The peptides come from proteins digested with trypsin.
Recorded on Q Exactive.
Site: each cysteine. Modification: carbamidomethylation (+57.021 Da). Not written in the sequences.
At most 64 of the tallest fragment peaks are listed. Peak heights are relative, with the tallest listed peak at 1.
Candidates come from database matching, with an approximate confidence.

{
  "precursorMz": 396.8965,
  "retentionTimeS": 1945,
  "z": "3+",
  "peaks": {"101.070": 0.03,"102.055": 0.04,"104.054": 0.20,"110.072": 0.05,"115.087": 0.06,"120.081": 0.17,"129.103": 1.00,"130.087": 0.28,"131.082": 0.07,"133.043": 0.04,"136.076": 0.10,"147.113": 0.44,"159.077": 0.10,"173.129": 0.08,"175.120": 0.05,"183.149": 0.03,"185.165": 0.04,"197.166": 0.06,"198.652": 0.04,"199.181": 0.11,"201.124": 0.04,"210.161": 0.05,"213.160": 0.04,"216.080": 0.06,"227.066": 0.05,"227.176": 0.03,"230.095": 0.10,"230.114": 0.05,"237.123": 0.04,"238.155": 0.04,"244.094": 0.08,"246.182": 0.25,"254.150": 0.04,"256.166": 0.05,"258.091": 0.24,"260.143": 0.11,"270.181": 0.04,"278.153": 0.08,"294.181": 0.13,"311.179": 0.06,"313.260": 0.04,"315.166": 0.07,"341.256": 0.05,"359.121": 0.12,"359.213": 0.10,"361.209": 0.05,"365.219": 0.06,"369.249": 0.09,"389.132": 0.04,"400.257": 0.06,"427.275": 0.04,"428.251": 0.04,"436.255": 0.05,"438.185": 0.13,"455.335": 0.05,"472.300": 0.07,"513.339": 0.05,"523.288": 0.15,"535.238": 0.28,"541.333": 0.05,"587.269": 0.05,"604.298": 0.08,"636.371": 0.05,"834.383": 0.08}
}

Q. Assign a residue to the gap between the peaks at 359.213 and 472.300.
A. gap=113.087; residue=leucine or isoleucine (L/I); residue mass=113.084

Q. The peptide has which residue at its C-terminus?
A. K, that is, lysine.

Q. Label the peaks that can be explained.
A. y1 = 147.113, y2 = 246.182, y3 = 361.209, y5 = 604.298, b2 = 260.143, b3 = 359.213, b4 = 472.300, y1-18 = 129.103, y1-17 = 130.087, y5-17 = 587.269, KVI internal = 341.256, NED internal = 359.121, imm E = 102.055, imm M = 104.054

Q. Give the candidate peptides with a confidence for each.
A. MKVILNEDVK
Probability: 99%
Not ruled out: none in contention

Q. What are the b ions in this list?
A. b2, b3 and b4.

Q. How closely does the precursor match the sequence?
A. The computed m/z is 396.8934; the error is therefore +7.8 ppm.

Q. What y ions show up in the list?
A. y1, y2, y3 and y5.